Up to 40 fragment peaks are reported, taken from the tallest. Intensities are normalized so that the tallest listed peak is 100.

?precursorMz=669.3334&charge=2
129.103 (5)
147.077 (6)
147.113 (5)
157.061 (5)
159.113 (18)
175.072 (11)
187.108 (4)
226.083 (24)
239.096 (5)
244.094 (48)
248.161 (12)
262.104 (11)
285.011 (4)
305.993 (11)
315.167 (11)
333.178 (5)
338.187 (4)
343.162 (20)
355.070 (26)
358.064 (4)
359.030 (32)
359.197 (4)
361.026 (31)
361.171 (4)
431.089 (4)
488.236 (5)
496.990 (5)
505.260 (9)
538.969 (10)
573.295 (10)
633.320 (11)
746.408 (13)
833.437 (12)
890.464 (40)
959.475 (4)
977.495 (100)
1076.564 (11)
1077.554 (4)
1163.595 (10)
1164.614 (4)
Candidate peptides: {"SSSVSGSLQQETK": "almost certain"}
Modified residues: none | Calculated mass: 1336.6470 Da | Cleavages seen: 10 of 12 | Taxon: Homo sapiens | Order not shown by the fragments: Q10-E11
Fragment assignments:
129.103 (5) y1-H2O
147.077 (6) a2
147.113 (5) y1
157.061 (5) b2-H2O
159.113 (18) internal-SV-CO
175.072 (11) b2
187.108 (4) internal-SV
226.083 (24) ?
239.096 (5) ?
244.094 (48) b3-H2O
248.161 (12) y2
262.104 (11) b3
285.011 (4) ?
305.993 (11) ?
315.167 (11) ?
333.178 (5) a4
338.187 (4) ?
343.162 (20) b4-H2O
355.070 (26) ?
358.064 (4) ?
359.030 (32) ?
359.197 (4) y3-H2O
361.026 (31) ?
361.171 (4) b4
431.089 (4) ?
488.236 (5) y4-NH3
496.990 (5) ?
505.260 (9) y4
538.969 (10) ?
573.295 (10) y11-H2O++
633.320 (11) y5
746.408 (13) y6
833.437 (12) y7
890.464 (40) y8
959.475 (4) y9-H2O
977.495 (100) y9
1076.564 (11) y10
1077.554 (4) ?
1163.595 (10) y11
1164.614 (4) ?

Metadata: Origin (species): Homo sapiens. Fragmentation: HCD.